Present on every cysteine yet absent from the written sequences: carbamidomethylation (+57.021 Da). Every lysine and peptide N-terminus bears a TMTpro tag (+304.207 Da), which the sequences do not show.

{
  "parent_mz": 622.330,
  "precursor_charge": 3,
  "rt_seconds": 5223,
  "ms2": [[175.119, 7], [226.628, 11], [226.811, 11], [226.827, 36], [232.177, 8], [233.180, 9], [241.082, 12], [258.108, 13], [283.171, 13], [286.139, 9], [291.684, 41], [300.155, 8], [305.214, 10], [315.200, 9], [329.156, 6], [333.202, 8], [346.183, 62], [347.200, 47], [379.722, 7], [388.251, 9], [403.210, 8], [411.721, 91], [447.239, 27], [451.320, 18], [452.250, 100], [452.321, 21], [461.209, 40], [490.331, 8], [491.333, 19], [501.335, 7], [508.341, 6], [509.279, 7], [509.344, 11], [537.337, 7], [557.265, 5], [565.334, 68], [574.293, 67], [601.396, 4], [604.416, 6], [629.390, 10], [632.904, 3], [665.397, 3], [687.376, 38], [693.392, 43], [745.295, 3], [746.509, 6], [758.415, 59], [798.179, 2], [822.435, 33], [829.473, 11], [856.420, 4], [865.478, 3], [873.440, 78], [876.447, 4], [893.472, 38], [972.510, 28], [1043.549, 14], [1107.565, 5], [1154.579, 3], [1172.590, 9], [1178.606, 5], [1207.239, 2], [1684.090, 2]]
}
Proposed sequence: M(ox)LQEAVDALLDNGR
Match probability: 0.99
PTMs: oxidation on M1; Share of listed intensity explained: 63%; Bond coverage: 12 of 13; Organism: Bdellovibrio bacteriovorus; Precursor neutral mass: 1863.968 Da
Labelled peaks: 175.119 -> y1 | 346.183 -> y3 | 461.209 -> y4 | 574.293 -> y5 | 687.376 -> y6 | 758.415 -> y7 | 873.440 -> y8 | 972.510 -> y9 | 1043.549 -> y10 | 1172.590 -> y11 | 452.250 -> b1 | 565.334 -> b2 | 693.392 -> b3 | 822.435 -> b4 | 893.472 -> b5 | 1107.565 -> b7 | 1178.606 -> b8 | 329.156 -> y3-NH3 | 557.265 -> y5-NH3 | 856.420 -> y8-NH3 | 1154.579 -> y11-H2O | 501.335 -> b2-CH4SO | 629.390 -> b3-CH4SO | 829.473 -> b5-CH4SO | 876.447 -> b5-NH3 | 537.337 -> a2 | 665.397 -> a3 | 865.478 -> a5 | 258.108 -> int(QE) | 286.139 -> int(AVD) | 300.155 -> int(EAV) | 305.214 -> whole tag

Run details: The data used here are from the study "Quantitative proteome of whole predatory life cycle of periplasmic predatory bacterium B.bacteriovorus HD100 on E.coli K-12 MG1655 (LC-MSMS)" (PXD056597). Derived from Bdellovibrio bacteriovorus HD100. Sample details: strain: HD100 and K-12 MG1655; material: cell pellet; genotype: wild type; medium: Ca/HEPES buffer. Protease: trypsin. These spectra were measured on Orbitrap Fusion Lumos.